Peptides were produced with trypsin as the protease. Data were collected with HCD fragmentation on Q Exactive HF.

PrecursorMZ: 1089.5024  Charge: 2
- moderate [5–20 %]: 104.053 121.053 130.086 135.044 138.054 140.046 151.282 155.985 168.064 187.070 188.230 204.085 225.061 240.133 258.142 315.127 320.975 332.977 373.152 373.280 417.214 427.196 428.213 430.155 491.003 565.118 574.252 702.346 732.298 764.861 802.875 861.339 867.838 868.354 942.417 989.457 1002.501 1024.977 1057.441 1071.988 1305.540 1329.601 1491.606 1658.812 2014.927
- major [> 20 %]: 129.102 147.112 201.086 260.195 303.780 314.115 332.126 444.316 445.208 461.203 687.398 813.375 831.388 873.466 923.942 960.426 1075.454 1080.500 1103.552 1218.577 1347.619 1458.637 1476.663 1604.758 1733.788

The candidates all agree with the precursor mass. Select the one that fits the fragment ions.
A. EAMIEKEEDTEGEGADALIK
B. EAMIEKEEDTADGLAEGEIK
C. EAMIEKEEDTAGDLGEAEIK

The peptide is EAMIEKEEDTEGEGADALIK (A). Tally of matched b and y ions: 28 for A, 21 for B and 21 for C.

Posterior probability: 0.99
Peak assignments: imm M 104.05; y1-H2O 129.10; y1-NH3 130.09; y1 147.11; int EG 187.07; b2 201.09; int EK-H2O 240.13; int EK 258.14; y2 260.20; b3-H2O 314.12; int GEGA 315.13; b3 332.13; y3 373.28; a4 417.21; b4-H2O 427.20; y4 444.32; b4 445.21; b5 574.25; y7 687.40; b6 702.35; y15++ 802.88; b7-H2O 813.38; b7 831.39; b16++ 867.84; y9 873.47; y17++ 923.94; b8-H2O 942.42; b8 960.43; y18++ 989.46; y10 1002.50; y19++ 1024.98; b9-H2O 1057.44; b9 1075.45; parent-H2O++ 1080.50; y11 1103.55; y12 1218.58; b11 1305.54; y13-H2O 1329.60; y13 1347.62; y14-H2O 1458.64; y14 1476.66; b13 1491.61; y15 1604.76; y16 1733.79